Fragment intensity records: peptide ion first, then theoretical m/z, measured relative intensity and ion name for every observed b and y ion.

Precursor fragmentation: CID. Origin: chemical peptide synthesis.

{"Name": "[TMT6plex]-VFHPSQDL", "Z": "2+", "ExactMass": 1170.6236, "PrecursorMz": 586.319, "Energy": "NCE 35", "peaks": [[329.239, 7, "b1"], [355.713, 1, "b4++"], [375.187, 5, "y3"], [399.229, 8, "b5++"], [462.219, 4, "y4"], [463.258, 18, "b6++"], [476.307, 18, "b2"], [520.772, 73, "b7++"], [559.272, 70, "y5"], [613.366, 100, "b3"], [696.331, 2, "y6"], [710.419, 2, "b4"], [797.451, 5, "b5"], [843.400, 1, "y7"]]}

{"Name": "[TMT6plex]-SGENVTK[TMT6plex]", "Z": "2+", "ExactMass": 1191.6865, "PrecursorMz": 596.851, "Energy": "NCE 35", "peaks": [[317.202, 22, "b1"], [345.721, 2, "y4++"], [374.224, 12, "b2"], [376.276, 100, "y1"], [410.242, 3, "y5++"], [438.753, 3, "y6++"], [477.323, 66, "y2"], [503.266, 74, "b3"], [576.392, 43, "y3"], [617.309, 44, "b4"], [690.435, 76, "y4"], [716.378, 54, "b5"], [817.425, 31, "b6"], [819.477, 13, "y5"], [876.499, 51, "y6"]]}

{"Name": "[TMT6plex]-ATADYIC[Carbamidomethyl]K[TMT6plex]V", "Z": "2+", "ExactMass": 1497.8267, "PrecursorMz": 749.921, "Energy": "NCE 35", "peaks": [[301.207, 11, "b1"], [402.255, 9, "b2"], [473.292, 7, "b3"], [475.344, 10, "y2"], [588.319, 100, "b4"], [635.375, 25, "y3"], [691.381, 46, "b8++"], [864.466, 15, "b6"], [911.522, 77, "y5"], [1024.497, 5, "b7"], [1026.549, 15, "y6"], [1097.586, 10, "y7"], [1198.634, 16, "y8"]]}

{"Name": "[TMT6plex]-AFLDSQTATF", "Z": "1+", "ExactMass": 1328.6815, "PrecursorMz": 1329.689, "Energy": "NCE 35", "peaks": [[448.276, 15, "b2"], [561.360, 16, "b3"], [676.387, 100, "b4"], [763.419, 18, "b5"], [891.477, 35, "b6"], [992.525, 32, "b7"], [1029.489, 1, "y9"], [1063.562, 34, "b8"], [1164.610, 24, "b9"]]}

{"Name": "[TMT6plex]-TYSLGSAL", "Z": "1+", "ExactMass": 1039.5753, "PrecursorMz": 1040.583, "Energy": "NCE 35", "peaks": [[331.218, 7, "b1"], [460.277, 1, "y5"], [494.281, 25, "b2"], [581.313, 50, "b3"], [694.397, 52, "b4"], [710.372, 2, "y7"], [751.419, 51, "b5"], [838.451, 99, "b6"], [909.488, 100, "b7"]]}

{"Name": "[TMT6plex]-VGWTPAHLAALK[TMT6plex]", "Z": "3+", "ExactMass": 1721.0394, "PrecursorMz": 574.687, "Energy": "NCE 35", "peaks": [[329.239, 2, "b1"], [372.763, 1, "y5++"], [376.276, 42, "y1"], [386.260, 2, "b2"], [441.292, 10, "y6++"], [476.811, 14, "y7++"], [489.360, 100, "y2"], [525.337, 8, "y8++"], [546.314, 77, "b8++"], [560.397, 52, "y3"], [581.832, 26, "b9++"], [617.351, 61, "b10++"], [631.434, 62, "y4"], [668.901, 2, "y10++"], [673.387, 20, "b4"], [697.411, 5, "y11++"], [744.518, 22, "y5"], [841.477, 25, "b6"], [881.577, 2, "y6"], [978.536, 2, "b7"]]}

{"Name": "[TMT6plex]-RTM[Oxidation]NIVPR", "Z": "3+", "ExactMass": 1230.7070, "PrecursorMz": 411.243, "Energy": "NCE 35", "peaks": [[272.172, 33, "y2"], [371.240, 67, "y3"], [374.702, 33, "b4++"], [480.779, 100, "b6++"]]}

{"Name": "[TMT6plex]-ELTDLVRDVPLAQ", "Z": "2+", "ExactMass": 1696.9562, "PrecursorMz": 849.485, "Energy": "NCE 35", "peaks": [[331.198, 5, "y3"], [359.213, 13, "b1"], [428.250, 15, "y4"], [449.261, 2, "y8++"], [472.297, 9, "b2"], [505.803, 13, "y9++"], [527.319, 7, "y5"], [528.816, 8, "b7++"], [563.317, 3, "y10++"], [573.345, 8, "b3"], [586.330, 71, "b8++"], [613.841, 3, "y11++"], [635.864, 26, "b9++"], [642.346, 1, "y6"], [670.383, 5, "y12++"], [684.390, 23, "b10++"], [688.371, 75, "b4"], [740.932, 65, "b11++"], [776.451, 100, "b12++"], [798.447, 8, "y7"], [801.456, 23, "b5"], [897.515, 6, "y8"], [900.524, 9, "b6"], [1010.599, 53, "y9"], [1056.625, 7, "b7"], [1125.626, 6, "y10"], [1171.652, 29, "b8"], [1226.674, 12, "y11"], [1270.720, 21, "b9"], [1339.758, 10, "y12"], [1480.857, 4, "b11"], [1551.894, 5, "b12"]]}

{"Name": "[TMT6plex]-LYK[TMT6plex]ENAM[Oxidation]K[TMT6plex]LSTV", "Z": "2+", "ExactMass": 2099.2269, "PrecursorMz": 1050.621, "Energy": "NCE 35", "peaks": [[841.499, 33, "b8++"], [898.041, 100, "b9++"], [941.557, 67, "b10++"], [992.081, 33, "b11++"], [992.618, 67, "b4"]]}

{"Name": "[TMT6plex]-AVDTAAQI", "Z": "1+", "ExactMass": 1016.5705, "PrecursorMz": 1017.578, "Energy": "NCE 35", "peaks": [[301.207, 2, "b1"], [400.276, 12, "b2"], [515.303, 53, "b3"], [616.350, 22, "b4"], [687.387, 44, "b5"], [717.378, 2, "y7"], [758.425, 68, "b6"], [886.483, 100, "b7"]]}

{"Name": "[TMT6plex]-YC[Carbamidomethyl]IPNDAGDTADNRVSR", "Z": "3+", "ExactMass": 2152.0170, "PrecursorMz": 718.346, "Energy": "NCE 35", "peaks": [[262.151, 3, "y2"], [316.185, 54, "y5++"], [361.219, 6, "y3"], [373.699, 2, "y6++"], [393.234, 6, "b1"], [409.217, 3, "y7++"], [459.741, 80, "y8++"], [517.320, 5, "y4"], [545.765, 8, "y10++"], [553.264, 12, "b2"], [581.284, 100, "y11++"], [631.363, 7, "y5"], [638.797, 10, "y12++"], [666.348, 34, "b3"], [695.819, 16, "y13++"], [744.345, 5, "y14++"], [746.390, 2, "y6"], [763.401, 3, "b4"], [800.887, 8, "y15++"], [817.427, 4, "y7"], [877.444, 2, "b5"], [880.903, 12, "y16++"], [896.910, 8, "b14++"], [918.475, 3, "y8"], [946.444, 6, "b15++"], [989.960, 14, "b16++"], [992.471, 50, "b6"], [1063.508, 2, "b7"], [1120.529, 2, "b8"], [1161.561, 2, "y11"], [1235.556, 25, "b9"], [1522.668, 11, "b12"]]}

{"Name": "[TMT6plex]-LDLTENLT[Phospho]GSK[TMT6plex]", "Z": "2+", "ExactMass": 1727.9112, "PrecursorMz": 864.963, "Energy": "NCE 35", "peaks": [[343.254, 20, "b1"], [376.276, 49, "y1"], [458.281, 59, "b2"], [463.308, 9, "y2"], [464.739, 2, "y6++"], [520.329, 100, "y3"], [529.260, 3, "y7++"], [571.365, 17, "b3"], [636.326, 7, "y9++"], [672.413, 10, "b4"], [693.839, 6, "y10++"], [701.343, 8, "y4"], [801.456, 57, "b5"], [814.427, 45, "y5"], [915.498, 11, "b6"], [928.470, 11, "y6"], [1028.583, 19, "b7"], [1057.513, 5, "y7"], [1158.561, 6, "y8"], [1209.597, 2, "b8"], [1271.645, 15, "y9"], [1353.650, 9, "b10"], [1386.672, 10, "y10"]]}

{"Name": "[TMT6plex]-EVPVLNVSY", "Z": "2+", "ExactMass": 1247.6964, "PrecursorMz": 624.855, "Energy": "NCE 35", "peaks": [[269.113, 50, "y2"], [368.182, 17, "y3"], [458.281, 29, "b2"], [482.225, 17, "y4"], [595.309, 21, "y5"], [654.402, 63, "b4"], [767.486, 42, "b5"], [791.430, 25, "y7"], [881.529, 79, "b6"], [980.598, 100, "b7"], [1067.630, 4, "b8"]]}

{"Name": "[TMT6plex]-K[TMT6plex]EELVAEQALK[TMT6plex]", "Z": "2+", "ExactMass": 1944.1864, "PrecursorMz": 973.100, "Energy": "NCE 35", "peaks": [[376.276, 90, "y1"], [489.360, 33, "y2"], [560.397, 27, "y3"], [564.855, 6, "b6++"], [587.428, 33, "b1"], [615.369, 3, "y9++"], [679.890, 25, "y10++"], [688.456, 52, "y4"], [693.406, 37, "b8++"], [716.471, 36, "b2"], [728.924, 29, "b9++"], [785.466, 21, "b10++"], [817.498, 35, "y5"], [845.513, 51, "b3"], [888.535, 100, "y6"], [958.597, 33, "b4"], [987.604, 22, "y7"], [1057.666, 93, "b5"], [1100.688, 38, "y8"], [1128.703, 40, "b6"], [1229.730, 42, "y9"], [1257.745, 55, "b7"], [1358.773, 46, "y10"], [1385.804, 32, "b8"], [1456.841, 41, "b9"], [1569.925, 90, "b10"]]}